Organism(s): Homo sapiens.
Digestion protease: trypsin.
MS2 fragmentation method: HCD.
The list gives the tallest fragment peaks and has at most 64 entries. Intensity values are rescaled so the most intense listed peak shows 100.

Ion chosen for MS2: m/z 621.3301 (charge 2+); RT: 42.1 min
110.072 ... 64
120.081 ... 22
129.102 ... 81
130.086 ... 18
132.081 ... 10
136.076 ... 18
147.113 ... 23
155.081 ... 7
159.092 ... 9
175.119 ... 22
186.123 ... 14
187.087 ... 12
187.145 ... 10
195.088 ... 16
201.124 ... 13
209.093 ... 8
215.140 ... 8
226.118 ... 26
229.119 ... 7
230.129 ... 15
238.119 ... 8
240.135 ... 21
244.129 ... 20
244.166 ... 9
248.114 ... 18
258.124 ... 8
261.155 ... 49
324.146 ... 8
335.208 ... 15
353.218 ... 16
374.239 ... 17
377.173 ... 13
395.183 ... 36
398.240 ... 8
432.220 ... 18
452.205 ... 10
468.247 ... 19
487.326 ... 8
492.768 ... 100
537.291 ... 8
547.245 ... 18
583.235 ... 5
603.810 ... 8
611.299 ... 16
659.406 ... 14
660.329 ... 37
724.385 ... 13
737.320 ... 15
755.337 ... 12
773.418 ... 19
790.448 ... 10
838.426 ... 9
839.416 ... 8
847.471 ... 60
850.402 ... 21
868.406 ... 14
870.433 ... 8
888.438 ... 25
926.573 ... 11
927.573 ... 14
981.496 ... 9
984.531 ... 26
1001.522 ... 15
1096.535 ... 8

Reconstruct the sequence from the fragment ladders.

Neutral mass 1240.646 Da (precursor m/z 621.3301, 2+).

For the y series, read from the C-terminus and start from water plus a proton (19.018):
y1 147.113: +128.095 = K
y2 261.155: +114.042 = N
y3 374.239: +113.084 = L/I
y4 487.326: +113.087 = L/I
y6 659.406: +172.080 = a gap consistent with A + T
y7 790.448: +131.042 = M
y8 847.471: +57.023 = G
y9 984.531: +137.060 = H
Subtract the last y ion from the whole peptide (MH+): 257.12 = a gap consistent with A + W, or E + K

b series, N-terminal residue first, counted from a proton (1.007):
b2 258.124: +257.117 = a gap consistent with A + W, or E + Q
b3 395.183: +137.059 = H
b4 452.205: +57.022 = G
b ion 755.337: +303.132 = a gap consistent with M(+15.99) + R
b ion 868.406: +113.069 = L/I
b ion 981.496: +113.090 = L/I
Last b ion to whole peptide (MH+, less water): 242.15 = a gap consistent with E + L/I, or K + N

So far the sequence reads [257.117]HGM[172.080]LLNK, with masses in place of the unread parts. I and L are not distinguished.

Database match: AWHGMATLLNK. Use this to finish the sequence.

Gap 257.117 -> AW (257.116)
Gap 172.080 -> AT (172.085)
The whole peptide comes to 1240.639 Da, against 1240.646 measured.

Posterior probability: 0.99
What each peak is: 110.072 = imm(H), 129.102 = y1-18, 130.086 = y1-17, 147.113 = y1, 159.092 = imm(W), 187.145 = TL-28 internal, 195.088 = HG internal, 215.140 = TL internal, 230.129 = a2, 244.129 = y2-17, 258.124 = b2, 261.155 = y2, 324.146 = WH internal, 374.239 = y3, 377.173 = b3-18, 395.183 = b3, 452.205 = b4, 487.326 = y4, 492.768 = y9^2, 659.406 = y6, 737.320 = b7-18, 755.337 = b7, 773.418 = y7-17, 790.448 = y7, 847.471 = y8, 850.402 = b8-18, 868.406 = b8, 981.496 = b9, 984.531 = y9